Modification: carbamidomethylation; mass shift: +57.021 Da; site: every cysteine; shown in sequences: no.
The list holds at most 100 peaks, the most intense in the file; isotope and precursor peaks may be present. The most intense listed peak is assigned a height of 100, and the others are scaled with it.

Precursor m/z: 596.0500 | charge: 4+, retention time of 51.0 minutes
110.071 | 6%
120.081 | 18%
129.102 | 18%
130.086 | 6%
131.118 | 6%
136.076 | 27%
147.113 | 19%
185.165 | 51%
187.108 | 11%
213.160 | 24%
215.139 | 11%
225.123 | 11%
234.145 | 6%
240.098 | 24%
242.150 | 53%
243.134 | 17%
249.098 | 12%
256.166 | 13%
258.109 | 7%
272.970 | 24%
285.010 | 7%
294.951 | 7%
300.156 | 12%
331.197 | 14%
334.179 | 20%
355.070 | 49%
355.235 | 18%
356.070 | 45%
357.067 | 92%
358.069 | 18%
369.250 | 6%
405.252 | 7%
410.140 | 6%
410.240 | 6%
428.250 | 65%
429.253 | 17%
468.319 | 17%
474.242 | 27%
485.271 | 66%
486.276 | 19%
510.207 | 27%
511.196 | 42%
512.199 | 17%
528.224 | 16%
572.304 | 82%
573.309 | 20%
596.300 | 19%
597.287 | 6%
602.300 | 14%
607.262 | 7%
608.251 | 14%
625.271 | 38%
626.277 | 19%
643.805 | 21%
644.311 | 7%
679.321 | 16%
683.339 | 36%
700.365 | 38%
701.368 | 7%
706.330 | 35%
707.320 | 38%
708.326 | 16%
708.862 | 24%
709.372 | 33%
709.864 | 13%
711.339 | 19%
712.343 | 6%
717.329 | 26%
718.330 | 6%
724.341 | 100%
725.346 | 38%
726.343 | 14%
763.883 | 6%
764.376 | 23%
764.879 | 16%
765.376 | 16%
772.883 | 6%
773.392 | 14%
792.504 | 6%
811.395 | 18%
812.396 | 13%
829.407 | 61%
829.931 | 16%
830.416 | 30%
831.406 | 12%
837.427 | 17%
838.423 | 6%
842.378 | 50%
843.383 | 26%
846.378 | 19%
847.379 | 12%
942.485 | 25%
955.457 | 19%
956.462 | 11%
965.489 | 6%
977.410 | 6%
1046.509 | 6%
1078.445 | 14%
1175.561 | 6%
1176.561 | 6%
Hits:
* QHFDPVIQLQEEAHLNTSFK [high]
Modifications: none | Chemical formula: C107H161N29O33 | Matched intensity: 37% | Backbone bonds with an ion: 8 of 19 | Protein: MOB kinase activator 1B (MOB1B, Q7L9L4)
Ion assignments: 110.07 = immonium H, 120.08 = immonium F, 129.10 = y1-18, 130.09 = y1-17, 147.11 = y1, 249.10 = b2-17, 355.24 = internal-IQL, 474.24 = b8-18^2+, 510.21 = b4-18, 511.20 = b4-17, 512.20 = b4-17 iso1, 528.22 = b4, 607.26 = b5-18, 608.25 = b5-17, 625.27 = b5, 626.28 = b5 iso1, 643.81 = y11-17^2+, 644.31 = y11-17^2+ iso1, 706.33 = b6-18, 707.32 = b6-17, 708.33 = b6-17 iso1, 708.86 = y12^2+, 724.34 = b6, 725.35 = b6 iso1, 726.34 = b6 iso2, 763.88 = y13-18^2+, 764.38 = y13-17^2+, 764.88 = y13-17^2+ iso1, 765.38 = y13-17^2+ iso2, 772.88 = y13^2+, 829.41 = y7-17, 830.42 = y7-17 iso1, 837.43 = b7, 838.42 = b7 iso1, 965.49 = b8, 1046.51 = y9, 1175.56 = y10, 1176.56 = y10 iso1

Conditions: The origin of the sample is Homo sapiens. The experiment used HCD for fragmentation.